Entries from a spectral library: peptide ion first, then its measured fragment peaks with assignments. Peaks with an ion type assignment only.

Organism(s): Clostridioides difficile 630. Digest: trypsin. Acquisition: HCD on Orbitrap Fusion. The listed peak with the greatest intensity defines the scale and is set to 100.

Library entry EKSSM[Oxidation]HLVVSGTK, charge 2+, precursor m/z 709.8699
(147.112,82) <y1>
(240.134,100) <b2-H2O>
(345.179,35) <b3>
(392.214,99) <y4>
(491.280,93) <y5>
(549.303,41) <y11-CH4SO^2+>
(581.299,67) <y11^2+>
(590.351,60) <y6>
(677.874,64) <p-CH4SO^2+>
(700.862,47) <p-H2O^2+>
(840.500,51) <y8>
(1097.596,47) <y11-CH4SO>
(1161.600,50) <y11>
Match confidence: 99%

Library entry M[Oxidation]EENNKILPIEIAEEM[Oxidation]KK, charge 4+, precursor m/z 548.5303
(183.149,77) <internal LP-CO>
(211.144,46) <internal LP>
(215.139,11) <internal IE-CO>
(243.133,9) <internal IE>
(249.090,11) <a2>
(275.208,12) <y2>
(276.139,11) <internal M[Oxidation]K>
(277.085,16) <b2>
(340.188,63) <internal PIE>
(376.186,16) <y6^2+>
(401.881,11) <y10^3+>
(406.129,11) <b3>
(422.243,17) <y3>
(432.730,14) <y7^2+>
(438.201,13) <b7^2+>
(453.271,17) <internal LPIE>
(486.232,10) <b8-NH3^2+>
(494.744,11) <b8^2+>
(543.269,16) <b9^2+>
(551.290,20) <y4>
(570.321,19) <y10-CH4SO^2+>
(602.319,76) <y10^2+>
(616.331,26) <y5-CH4SO>
(634.216,11) <b5>
(658.860,18) <y11^2+>
(662.315,9) <y5-H2O>
(680.328,47) <y5>
(687.368,60) <y6-CH4SO>
(751.367,100) <y6>
(762.309,13) <b6>
(800.453,29) <y7-CH4SO>
(811.397,9) <b7-CH4SO>
(864.451,44) <y7>
(875.394,23) <b7>
(924.485,9) <b8-CH4SO>
(929.494,28) <y8-CH4SO>
(975.481,14) <y8-H2O>
(988.476,25) <b8>
(993.493,51) <y8>
(1106.580,11) <y9>
Match confidence: 99%

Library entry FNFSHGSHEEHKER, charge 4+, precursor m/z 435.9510
(175.118,59) <y1>
(234.124,62) <a2>
(245.093,29) <b2-NH3>
(262.120,31) <b2>
(282.120,36) <internal SHG>
(285.161,66) <y4^2+>
(304.160,60) <y2>
(415.864,100) <y10^3+>
(432.257,89) <y3>
(482.736,44) <y7^2+>
(545.751,24) <y9-H2O^2+>
(554.761,80) <y9^2+>
(569.318,82) <y4>
(623.290,52) <y10^2+>
(666.809,33) <y11^2+>
(698.361,43) <y5>
(827.404,48) <y6>
(1108.503,47) <y9>
Match confidence: 99%